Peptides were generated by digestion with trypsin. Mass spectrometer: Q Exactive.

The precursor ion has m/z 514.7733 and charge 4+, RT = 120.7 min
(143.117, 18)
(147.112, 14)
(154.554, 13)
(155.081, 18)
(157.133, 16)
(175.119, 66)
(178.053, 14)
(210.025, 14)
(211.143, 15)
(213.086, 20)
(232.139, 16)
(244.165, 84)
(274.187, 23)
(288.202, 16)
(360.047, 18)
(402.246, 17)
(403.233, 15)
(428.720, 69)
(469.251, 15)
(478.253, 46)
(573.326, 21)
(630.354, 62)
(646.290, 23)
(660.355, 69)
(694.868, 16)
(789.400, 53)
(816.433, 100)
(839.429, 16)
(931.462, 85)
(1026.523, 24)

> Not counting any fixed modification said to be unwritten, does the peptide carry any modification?
No, there is none to report.

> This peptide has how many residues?
18 residues long.

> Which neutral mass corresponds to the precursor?
From (m/z − 1.00728) × 4 we get 2055.064 Da.

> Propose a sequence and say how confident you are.
EHEHLPLVAIQESSELPK
How sure: confident, 99%

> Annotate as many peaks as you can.
147.112 → y_1
244.165 → y_2
573.326 → y_5
660.355 → y_6
789.400 → y_7
646.290 → b_5
428.720 → b_7++
478.253 → b_8++
1026.523 → b_9
469.251 → b_8-H2O++
211.143 → int(LP)

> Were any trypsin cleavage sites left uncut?
Zero.

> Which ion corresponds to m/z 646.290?
Peak m/z 646.290 -> b_5: the first 5 residues (EHEHL), charge 1+.

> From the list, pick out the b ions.
b5, b7, b8 and b9.

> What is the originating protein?
PvdL (pvdL, Q9I157), residues 3577 to 3594.